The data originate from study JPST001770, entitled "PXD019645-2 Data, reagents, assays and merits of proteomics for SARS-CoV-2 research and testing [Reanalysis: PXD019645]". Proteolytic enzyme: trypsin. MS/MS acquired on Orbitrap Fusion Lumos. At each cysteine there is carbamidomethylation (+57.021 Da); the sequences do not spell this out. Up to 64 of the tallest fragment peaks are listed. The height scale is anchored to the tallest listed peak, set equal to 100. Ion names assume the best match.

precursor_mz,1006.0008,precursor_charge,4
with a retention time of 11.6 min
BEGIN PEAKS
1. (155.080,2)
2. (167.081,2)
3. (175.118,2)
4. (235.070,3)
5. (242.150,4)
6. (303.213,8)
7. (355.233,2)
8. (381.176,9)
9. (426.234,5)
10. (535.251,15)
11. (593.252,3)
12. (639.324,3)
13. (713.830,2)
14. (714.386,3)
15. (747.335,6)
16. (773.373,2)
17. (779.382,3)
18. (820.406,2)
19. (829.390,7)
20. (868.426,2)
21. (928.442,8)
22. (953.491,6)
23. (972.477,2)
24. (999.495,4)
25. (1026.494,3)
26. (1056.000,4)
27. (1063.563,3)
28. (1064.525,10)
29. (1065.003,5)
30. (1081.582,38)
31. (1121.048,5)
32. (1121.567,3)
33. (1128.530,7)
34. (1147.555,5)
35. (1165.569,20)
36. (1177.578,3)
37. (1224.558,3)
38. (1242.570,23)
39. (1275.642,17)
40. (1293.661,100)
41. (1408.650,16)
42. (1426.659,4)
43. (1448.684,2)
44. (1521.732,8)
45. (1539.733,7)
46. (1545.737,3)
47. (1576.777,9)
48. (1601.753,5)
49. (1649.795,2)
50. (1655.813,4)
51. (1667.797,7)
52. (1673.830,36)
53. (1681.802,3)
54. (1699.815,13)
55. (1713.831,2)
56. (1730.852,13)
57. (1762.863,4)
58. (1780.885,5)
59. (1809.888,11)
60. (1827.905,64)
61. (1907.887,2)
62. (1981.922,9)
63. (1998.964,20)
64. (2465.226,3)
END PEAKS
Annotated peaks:
y2+: 303.21
y6+: 714.39
y10+: 1081.58
y12+: 1293.66
y15+: 1576.78
y16+: 1673.83
y17+: 1730.85
y18+: 1827.91
y20+: 1998.96
y22++: 1121.05
b9+: 928.44
b10+: 999.50
b11+: 1128.53
b12+: 1242.57
b14+: 1426.66
b14++: 713.83
b15+: 1539.73
b16+: 1667.80
b17+: 1780.89
y10-H2O+: 1063.56
y12-H2O+: 1275.64
y16-H2O+: 1655.81
y17-NH3+: 1713.83
y18-H2O+: 1809.89
y21-NH3++: 1056.00
y24-NH3+: 2465.23
b12-H2O+: 1224.56
b14-H2O+: 1408.65
b15-H2O+: 1521.73
b16-H2O+: 1649.80
b17-H2O+: 1762.86
b23-H2O++: 1165.57
int. PG: 155.08
int. IQ: 242.15
int. IQL: 355.23
int. PPAD: 381.18
int. PSIQ: 426.23
int. PGPPAD: 535.25
int. PPADPD: 593.25
Potential peptides:
1. SEGTFGIHVAENPSIQLLEGNPGPPADPDGGPRPQADRK 99%
Mods: none
Molecular formula: C173H270N52O59
Theoretical neutral mass: 4019.9726 Da
Share of listed intensity explained: 82%
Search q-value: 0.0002